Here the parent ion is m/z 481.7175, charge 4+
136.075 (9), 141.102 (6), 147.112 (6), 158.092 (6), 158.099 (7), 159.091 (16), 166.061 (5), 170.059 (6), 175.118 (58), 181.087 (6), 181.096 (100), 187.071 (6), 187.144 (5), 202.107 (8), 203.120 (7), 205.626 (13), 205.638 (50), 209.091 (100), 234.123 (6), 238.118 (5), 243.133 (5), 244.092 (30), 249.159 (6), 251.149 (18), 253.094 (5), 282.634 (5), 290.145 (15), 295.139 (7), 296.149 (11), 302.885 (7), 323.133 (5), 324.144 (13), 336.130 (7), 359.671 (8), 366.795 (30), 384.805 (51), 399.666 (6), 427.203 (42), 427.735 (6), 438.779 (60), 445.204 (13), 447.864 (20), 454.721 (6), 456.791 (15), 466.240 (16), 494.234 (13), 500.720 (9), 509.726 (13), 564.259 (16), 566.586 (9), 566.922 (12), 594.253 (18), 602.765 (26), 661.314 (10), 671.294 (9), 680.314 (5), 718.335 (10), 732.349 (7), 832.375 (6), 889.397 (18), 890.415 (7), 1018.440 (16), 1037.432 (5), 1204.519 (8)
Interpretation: EPGGELHWEGNGPHHDR
Confidence: 99%
Modifications: none; Chemical formula: C82H114N28O27; Monoisotopic mass: 1922.8408 Da; Precursor mass error: +0.0 ppm; Share of listed intensity explained: 53%; Taxon: Mus musculus; Order taken from the database: E1-P2, G3-L6
Ions assigned:
136.075 9 ?
141.102 6 ?
147.112 6 ?
158.092 6 y1-NH3
158.099 7 ?
159.091 16 imm. W
166.061 5 ?
170.059 6 ?
175.118 58 y1
181.087 6 ?
181.096 100 ?
187.071 6 int GE
187.144 5 ?
202.107 8 ?
203.120 7 ?
205.626 13 ?
205.638 50 ?
209.091 100 b2-H2O
234.123 6 ?
238.118 5 ?
243.133 5 int EL
244.092 30 int GGE
249.159 6 ?
251.149 18 int LH
253.094 5 int HD
282.634 5 y4++
290.145 15 y2
295.139 7 ?
296.149 11 int HW-CO
302.885 7 ?
323.133 5 b4-H2O
324.144 13 int HW
336.130 7 ?
359.671 8 y6++
366.795 30 ?
384.805 51 ?
399.666 6 ?
427.203 42 y3
427.735 6 ?
438.779 60 ?
445.204 13 y8++
447.864 20 y11+++
454.721 6 ?
456.791 15 ?
466.240 16 ?
494.234 13 ?
500.720 9 y9-H2O++
509.726 13 y9++
564.259 16 y4
566.586 9 y15+++
566.922 12 y15+++ 13C
594.253 18 y10-NH3++
602.765 26 y10++
661.314 10 y5
671.294 9 y11++
680.314 5 ?
718.335 10 y6
732.349 7 ?
832.375 6 y7
889.397 18 y8
890.415 7 ?
1018.440 16 y9
1037.432 5 ?
1204.519 8 y10

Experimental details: Sample: Mus musculus. Conditions of this sample: genotype: wild type; treatment: IgG control pull-down. Digestion: trypsin. Instrument: Q Exactive, HCD.